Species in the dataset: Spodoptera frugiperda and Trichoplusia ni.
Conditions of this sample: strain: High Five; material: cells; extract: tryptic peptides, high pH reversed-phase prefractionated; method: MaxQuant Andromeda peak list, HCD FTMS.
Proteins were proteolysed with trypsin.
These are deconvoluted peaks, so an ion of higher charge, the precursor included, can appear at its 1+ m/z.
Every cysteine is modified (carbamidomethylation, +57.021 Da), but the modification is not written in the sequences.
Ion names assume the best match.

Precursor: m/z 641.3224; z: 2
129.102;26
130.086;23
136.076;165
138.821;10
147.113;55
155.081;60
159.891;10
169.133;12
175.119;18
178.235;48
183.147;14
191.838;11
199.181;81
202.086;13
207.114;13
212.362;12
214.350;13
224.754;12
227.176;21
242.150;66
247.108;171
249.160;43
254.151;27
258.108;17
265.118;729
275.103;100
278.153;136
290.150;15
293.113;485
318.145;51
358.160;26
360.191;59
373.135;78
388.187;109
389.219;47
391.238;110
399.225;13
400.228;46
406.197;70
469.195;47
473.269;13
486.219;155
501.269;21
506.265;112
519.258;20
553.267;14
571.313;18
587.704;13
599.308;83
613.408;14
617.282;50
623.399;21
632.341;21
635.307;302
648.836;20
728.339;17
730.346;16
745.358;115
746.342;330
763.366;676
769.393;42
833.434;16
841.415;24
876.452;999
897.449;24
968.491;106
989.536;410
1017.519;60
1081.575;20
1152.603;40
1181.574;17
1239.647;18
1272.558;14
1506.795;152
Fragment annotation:
147.113	y1 +K
278.153	y2 +M
391.238	y3 +L
506.265	y4 +D
635.307	y5 +E
763.366	y6 +Q
876.452	y7 +I
989.536	y8 +I
1152.603	y9 +Y
293.113	b2 +EY
406.197	b3 +I
129.102	y1-18
130.086	y1-17
745.358	y6-18
746.342	y6-17
275.103	b2-18
388.187	b3-18
501.269	b4-18
265.118	a2
199.181	II-28 internal
227.176	II internal
242.150	IQ internal
258.108	QE internal
358.160	EDL internal
373.135	QED internal
486.219	IQED internal
136.076	immonium Y
Proposed peptide: EYIIQEDLMK
Match confidence: 0.99
Other contenders: -
Error: -1.6 ppm
Intensity explained: 78%
Cleavages seen: 9 of 9
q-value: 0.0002